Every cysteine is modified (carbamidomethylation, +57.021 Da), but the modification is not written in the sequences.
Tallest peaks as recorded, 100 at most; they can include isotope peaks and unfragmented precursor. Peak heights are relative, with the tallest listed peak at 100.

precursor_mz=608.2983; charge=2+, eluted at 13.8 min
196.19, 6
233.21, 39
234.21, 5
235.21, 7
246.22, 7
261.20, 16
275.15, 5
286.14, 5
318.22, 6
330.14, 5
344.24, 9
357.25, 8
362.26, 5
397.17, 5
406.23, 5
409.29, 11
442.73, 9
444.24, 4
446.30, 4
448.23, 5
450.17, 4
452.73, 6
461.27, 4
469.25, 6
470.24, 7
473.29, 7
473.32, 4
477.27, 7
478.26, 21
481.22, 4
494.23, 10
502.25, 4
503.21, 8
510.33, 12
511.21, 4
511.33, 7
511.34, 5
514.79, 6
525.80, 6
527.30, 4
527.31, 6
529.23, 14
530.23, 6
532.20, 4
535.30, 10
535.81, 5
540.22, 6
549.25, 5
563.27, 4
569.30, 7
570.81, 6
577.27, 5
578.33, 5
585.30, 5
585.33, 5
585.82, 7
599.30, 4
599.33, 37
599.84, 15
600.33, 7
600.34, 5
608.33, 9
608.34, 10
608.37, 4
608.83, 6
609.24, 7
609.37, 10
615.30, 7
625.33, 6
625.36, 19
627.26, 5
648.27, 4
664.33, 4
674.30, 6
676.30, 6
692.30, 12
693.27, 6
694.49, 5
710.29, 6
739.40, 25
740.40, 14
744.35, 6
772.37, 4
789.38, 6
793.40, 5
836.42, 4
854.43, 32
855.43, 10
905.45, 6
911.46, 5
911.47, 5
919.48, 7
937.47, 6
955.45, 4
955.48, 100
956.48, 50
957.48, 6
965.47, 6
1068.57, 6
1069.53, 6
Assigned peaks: y2 = 246.22 | y3 = 409.29 | y4 = 510.33 | y5 = 625.36 | y6 = 739.40 | y7 = 854.43 | y8 = 955.48 | y8²⁺ = 478.26 | y9 = 1068.57 | b2 = 261.20 | b3 = 362.26 | b4 = 477.27 | y7-H2O = 836.42 | y8-H2O = 937.47 | b3-H2O = 344.24 | b7-H2O = 789.38 | a2 = 233.21 | precursor-H2O²⁺ = 599.33 | y4 iso1 = 511.21 | y6 iso1 = 740.40 | y7 iso1 = 855.43 | y8 iso1 = 956.48
Potential peptides: {"FLTDNDTYVK": "99%"}
Molecular formula: C55H82N12O19
Monoisotopic mass: 1214.5819 Da
Mass error: +0.1 ppm
Explained intensity: 48%
Cleavages seen: 8 of 9
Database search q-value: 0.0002
Protein: Serine/threonine-protein kinase VPS15 (VPS15, P22219)
Measured neutral mass: 1214.582 Da
Peptide ends: one end was not made by the enzyme
Order not fixed by the main ion series: V9-K10

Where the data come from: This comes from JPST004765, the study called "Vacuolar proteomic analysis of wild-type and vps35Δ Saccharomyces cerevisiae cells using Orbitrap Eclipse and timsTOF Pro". This one is from Saccharomyces cerevisiae. Recorded for this sample: strain: BY4741; material: isolated vacuoles; genotype: wild type; time: stationary phase. Proteins were subjected to digestion with trypsin. The fragment scans are low resolution (about ±0.5 m/z).